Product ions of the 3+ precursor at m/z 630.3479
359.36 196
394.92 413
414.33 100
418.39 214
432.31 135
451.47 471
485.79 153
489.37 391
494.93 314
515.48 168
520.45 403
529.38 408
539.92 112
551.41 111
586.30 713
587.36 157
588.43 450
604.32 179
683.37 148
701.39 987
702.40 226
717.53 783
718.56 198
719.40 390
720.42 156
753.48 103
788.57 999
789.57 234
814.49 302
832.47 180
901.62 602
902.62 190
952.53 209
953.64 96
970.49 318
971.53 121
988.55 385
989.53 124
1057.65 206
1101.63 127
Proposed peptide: (itraq8)-LAVEALS(-h2o)SLDGDLSGR - strong
PTMs: an iTRAQ 8-plex tag on the N-terminus and dehydration on S7
Formula: C74[13C]7H137N22[15N]O28
Calculated monoisotopic mass: 1888.0209 Da
Mass error: +0.5 ppm
Matched intensity: 69%
Protein: Creatine kinase B-type (Ckb, P07335)
Order not fixed by the main ion series: S7-S8, G11-D12, L13-R16
Peak identities:
359.36 196 b4++
394.92 413 ?
414.33 100 y4-H2O
418.39 214 b1
432.31 135 y4
451.47 471 b6++ or y9-H2O++
485.79 153 y10-H2O++ or b7++
489.37 391 b2
494.93 314 y10++
515.48 168 ?
520.45 403 b8-H2O++
529.38 408 b8++
539.92 112 ?
551.41 111 y11++
586.30 713 ?
587.36 157 ?
588.43 450 b3
604.32 179 y6
683.37 148 ?
701.39 987 ?
702.40 226 ?
717.53 783 b4
718.56 198 b4 isotope
719.40 390 y7
720.42 156 y7 isotope
753.48 103 ?
788.57 999 b5
789.57 234 b5 isotope
814.49 302 ?
832.47 180 y8
901.62 602 b6
902.62 190 b6 isotope
952.53 209 b7-H2O
953.64 96 b7-H2O isotope
970.49 318 ?
971.53 121 ?
988.55 385 y10
989.53 124 y10 isotope
1057.65 206 b8
1101.63 127 y11

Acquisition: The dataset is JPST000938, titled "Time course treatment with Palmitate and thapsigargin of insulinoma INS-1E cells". Species sampled: Rattus rattus. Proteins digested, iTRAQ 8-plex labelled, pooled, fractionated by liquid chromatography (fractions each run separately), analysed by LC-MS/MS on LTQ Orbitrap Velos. Sample details: material: INS-1E insulinoma cells; strain: INS-1E. Proteins were proteolysed with trypsin. The instrument in this experiment was LTQ Orbitrap Velos; ions were fragmented by CID. Expect fragment mass errors of up to 0.5 m/z.